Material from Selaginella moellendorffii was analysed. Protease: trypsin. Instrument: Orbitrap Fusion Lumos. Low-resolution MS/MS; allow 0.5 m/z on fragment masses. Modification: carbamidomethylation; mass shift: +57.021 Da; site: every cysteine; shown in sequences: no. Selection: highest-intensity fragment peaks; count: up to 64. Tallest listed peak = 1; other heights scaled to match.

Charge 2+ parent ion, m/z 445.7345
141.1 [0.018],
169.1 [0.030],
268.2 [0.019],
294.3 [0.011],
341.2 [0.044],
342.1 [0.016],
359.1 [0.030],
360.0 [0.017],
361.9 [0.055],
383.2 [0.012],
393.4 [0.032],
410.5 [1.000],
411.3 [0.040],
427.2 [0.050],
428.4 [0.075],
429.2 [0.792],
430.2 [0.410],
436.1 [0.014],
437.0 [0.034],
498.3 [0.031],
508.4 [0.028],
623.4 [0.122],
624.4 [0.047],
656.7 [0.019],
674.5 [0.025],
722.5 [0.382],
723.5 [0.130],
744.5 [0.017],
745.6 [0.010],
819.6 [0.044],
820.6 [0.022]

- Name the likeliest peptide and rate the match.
  APVDDVFK (prob. 99%)

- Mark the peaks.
  169.1  b(2)
268.2  b(3)
294.3  y(2)
361.9  y(6)²⁺
393.4  y(3)
410.5  y(7)²⁺
437.0  prec-H2O²⁺
498.3  b(5)
508.4  y(4)
623.4  y(5)
624.4  y(5)+i
722.5  y(6)
723.5  y(6)+i
744.5  b(7)
745.6  b(7)+i
819.6  y(7)
820.6  y(7)+i

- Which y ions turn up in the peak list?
  y2, y3, y4, y5, y6 and y7.

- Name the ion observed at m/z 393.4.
  The signal at m/z 393.4 corresponds to y(3), namely the last 3 residues (VFK), charge 1+.

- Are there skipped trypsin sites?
  No, none.